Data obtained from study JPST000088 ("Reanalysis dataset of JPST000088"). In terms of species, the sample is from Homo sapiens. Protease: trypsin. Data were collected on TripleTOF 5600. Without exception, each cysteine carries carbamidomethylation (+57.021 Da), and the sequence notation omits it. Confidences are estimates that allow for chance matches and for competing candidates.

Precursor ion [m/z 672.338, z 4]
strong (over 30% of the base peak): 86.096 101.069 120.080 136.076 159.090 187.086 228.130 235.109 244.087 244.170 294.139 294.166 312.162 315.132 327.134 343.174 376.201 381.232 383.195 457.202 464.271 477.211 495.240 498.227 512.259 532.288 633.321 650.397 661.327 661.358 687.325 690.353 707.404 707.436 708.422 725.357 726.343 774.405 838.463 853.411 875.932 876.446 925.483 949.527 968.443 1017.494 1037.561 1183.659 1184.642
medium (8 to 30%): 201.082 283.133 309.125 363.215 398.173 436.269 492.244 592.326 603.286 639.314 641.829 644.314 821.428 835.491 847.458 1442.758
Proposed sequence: [Gln->pyro-Glu]-QTVADQVLVGSYCVFSNQGGLVHPK
Certainty: good
Close rivals: none in contention
Monoisotopic mass: 2685.3221 Da
Matched intensity: 31%
Backbone bonds with an ion: 12 of 24
Protein's organism: Homo sapiens
Fragment annotation: {"y2": 244.170, "y3": 381.232, "y6": 650.397, "y7": 707.436, "y8": 835.491, "y9": 949.527, "y11": 1183.659, "y11(2+)": 592.326, "y13": 1442.758, "b3": 312.162, "b4": 383.195, "b5": 498.227, "b7": 725.357, "b8-NH3": 821.428, "int(ADQ)": 315.132, "immonium L/I": 86.096, "immonium F": 120.080, "immonium Y": 136.076}